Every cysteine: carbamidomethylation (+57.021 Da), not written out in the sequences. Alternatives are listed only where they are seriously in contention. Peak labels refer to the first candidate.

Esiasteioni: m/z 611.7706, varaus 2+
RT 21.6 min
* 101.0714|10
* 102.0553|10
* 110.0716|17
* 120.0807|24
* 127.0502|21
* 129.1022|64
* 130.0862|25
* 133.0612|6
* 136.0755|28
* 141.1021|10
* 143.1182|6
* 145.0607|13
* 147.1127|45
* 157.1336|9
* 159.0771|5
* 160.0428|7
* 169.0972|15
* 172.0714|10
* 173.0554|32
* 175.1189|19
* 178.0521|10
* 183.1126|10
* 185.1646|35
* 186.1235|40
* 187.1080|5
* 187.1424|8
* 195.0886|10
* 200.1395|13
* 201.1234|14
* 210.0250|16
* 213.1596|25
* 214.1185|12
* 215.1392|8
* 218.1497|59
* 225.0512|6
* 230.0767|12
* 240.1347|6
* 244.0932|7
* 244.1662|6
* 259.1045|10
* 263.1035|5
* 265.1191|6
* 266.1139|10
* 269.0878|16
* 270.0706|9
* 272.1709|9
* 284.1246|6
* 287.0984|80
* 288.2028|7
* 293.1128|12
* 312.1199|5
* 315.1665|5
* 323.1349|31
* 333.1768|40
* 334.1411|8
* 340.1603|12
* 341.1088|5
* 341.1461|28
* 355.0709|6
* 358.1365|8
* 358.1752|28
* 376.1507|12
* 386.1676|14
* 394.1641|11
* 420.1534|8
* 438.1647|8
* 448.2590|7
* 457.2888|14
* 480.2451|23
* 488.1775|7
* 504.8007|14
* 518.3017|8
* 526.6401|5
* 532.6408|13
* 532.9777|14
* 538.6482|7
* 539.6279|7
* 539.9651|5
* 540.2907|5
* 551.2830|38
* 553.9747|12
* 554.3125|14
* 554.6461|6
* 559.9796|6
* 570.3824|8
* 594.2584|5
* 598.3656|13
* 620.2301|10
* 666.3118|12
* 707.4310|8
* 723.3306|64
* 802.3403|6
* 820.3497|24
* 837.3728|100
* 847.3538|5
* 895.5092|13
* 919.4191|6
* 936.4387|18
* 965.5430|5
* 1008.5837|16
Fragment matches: y1 +K (147.1127), y2 +A (218.1497), y3 +D (333.1768), y4 +F (480.2451), y5 +A (551.2830), y6 +D (666.3118), y7 +G (723.3306), y8 +N (837.3728), y9 +V (936.4387), b2 +GD (173.0554), b3 +N (287.0984), b4 +V (386.1676), y1-H2O (129.1022), y1-NH3 (130.0862), y2-H2O (200.1395), y2-NH3 (201.1234), y3-H2O (315.1665), y8-NH3 (820.3497), y9-NH3 (919.4191), b3-H2O (269.0878), b3-NH3 (270.0706), a2 (145.0607), a3 (259.1045), internal NG (172.0714), internal NV-CO (186.1235), internal NV (214.1185), internal DN (230.0767), internal GDA (244.0932), internal FD (263.1035), internal DAF (334.1411), internal NGDA (358.1365), immonium F (120.0807)
First choice: GDNVNGDAFDAK - 0.99
Modified residues: none
Formula: C50H75N15O21
Precursor mass error: +0.4 ppm
Intensity explained: 53%
Bonds covered: 10 of 11
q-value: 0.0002

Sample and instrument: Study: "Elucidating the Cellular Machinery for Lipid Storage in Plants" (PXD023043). Derived from Nicotiana benthamiana. Sample details: material: leaf GFP affinity capture eluate; extract: GFP-Trap pull-down, in-gel trypsin digest. Enzyme: trypsin. Instrument of acquisition: Q Exactive.